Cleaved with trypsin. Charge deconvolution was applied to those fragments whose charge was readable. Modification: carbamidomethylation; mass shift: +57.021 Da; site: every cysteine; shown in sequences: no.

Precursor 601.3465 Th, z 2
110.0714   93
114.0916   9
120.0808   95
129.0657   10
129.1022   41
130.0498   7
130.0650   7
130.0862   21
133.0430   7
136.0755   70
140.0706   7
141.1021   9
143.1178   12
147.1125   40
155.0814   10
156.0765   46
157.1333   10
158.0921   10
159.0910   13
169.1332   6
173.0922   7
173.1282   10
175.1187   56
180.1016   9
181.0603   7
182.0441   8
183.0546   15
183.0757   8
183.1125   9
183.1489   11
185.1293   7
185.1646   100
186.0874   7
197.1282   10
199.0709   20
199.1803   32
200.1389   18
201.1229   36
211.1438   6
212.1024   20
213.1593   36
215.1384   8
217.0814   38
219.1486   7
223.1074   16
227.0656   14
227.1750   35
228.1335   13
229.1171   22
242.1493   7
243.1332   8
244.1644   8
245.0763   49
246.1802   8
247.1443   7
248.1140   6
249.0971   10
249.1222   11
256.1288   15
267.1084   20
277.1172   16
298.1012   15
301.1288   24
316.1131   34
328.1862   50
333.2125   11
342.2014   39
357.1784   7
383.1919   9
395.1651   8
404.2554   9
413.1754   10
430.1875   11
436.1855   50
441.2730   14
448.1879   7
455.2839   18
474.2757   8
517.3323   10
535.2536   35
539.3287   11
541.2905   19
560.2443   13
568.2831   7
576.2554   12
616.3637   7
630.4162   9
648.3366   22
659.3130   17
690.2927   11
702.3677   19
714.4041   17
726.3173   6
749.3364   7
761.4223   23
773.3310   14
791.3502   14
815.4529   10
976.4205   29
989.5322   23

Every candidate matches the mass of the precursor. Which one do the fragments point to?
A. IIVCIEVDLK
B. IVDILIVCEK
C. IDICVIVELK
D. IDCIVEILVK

B = IVDILIVCEK. The counts of b and y ions that match are 2 for A, 9 for B, 3 for C and 3 for D.

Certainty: 99%
Explained peaks:
m/z 129.1022: y1-H2O
m/z 130.0862: y1-NH3
m/z 133.0430: imm(C(cam))
m/z 147.1125: y1
m/z 185.1646: a2
m/z 213.1593: b2
m/z 328.1862: b3
m/z 342.2014: int. DIL
m/z 436.1855: y3
m/z 441.2730: b4
m/z 455.2839: int. DILI
m/z 535.2536: y4
m/z 648.3366: y5
m/z 761.4223: y6
m/z 989.5322: y8